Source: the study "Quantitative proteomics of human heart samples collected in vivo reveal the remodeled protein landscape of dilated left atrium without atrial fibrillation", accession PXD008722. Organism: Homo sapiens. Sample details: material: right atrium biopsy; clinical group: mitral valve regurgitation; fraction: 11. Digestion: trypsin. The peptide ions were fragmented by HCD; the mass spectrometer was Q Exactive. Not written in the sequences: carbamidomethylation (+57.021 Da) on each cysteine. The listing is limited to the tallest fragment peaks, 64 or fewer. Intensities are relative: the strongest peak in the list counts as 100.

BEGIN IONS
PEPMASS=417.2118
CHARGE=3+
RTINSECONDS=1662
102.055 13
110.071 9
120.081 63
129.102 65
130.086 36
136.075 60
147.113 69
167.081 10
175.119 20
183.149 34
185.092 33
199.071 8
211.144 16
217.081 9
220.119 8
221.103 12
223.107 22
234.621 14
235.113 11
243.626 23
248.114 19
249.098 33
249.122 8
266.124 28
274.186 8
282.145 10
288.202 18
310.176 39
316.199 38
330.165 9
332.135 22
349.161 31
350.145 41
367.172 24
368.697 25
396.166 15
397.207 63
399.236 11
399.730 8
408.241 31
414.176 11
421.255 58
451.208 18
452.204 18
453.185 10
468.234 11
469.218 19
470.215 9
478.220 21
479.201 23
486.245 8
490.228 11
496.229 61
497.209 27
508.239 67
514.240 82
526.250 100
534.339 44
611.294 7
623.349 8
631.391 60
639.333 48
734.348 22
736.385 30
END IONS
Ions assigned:
imm(E) 102.055
imm(H) 110.071
imm(F) 120.081
y1-H2O 129.102
y1-NH3 130.086
imm(Y) 136.075
y1 147.113
internal PL-CO 183.149
internal ES-H2O 199.071
internal PL 211.144
internal ES 217.081
b2-H2O 248.114
b2-NH3 249.098
internal TF 249.122
b2 266.124
y2 310.176
internal LES 330.165
b3-H2O 349.161
b3-NH3 350.145
b3 367.172
y6++ 368.697
y3 397.207
a4 486.245
b4-H2O 496.229
b4-NH3 497.209
y4-H2O 508.239
b4 514.240
y4 526.250
b5 611.294
y5 639.333
y6 736.385
Top hit: QHTFPLESYK 99%
Modified residues: none; Formula: C58H84N14O17; Calculated mass: 1248.6139 Da; Error: -0.3 ppm; Intensity explained: 63%; From protein: 5'-AMP-activated protein kinase subunit gamma-2 (PRKAG2, Q9UGJ0); Protein's organism: Homo sapiens; Stretches of unproven order: Q1-H2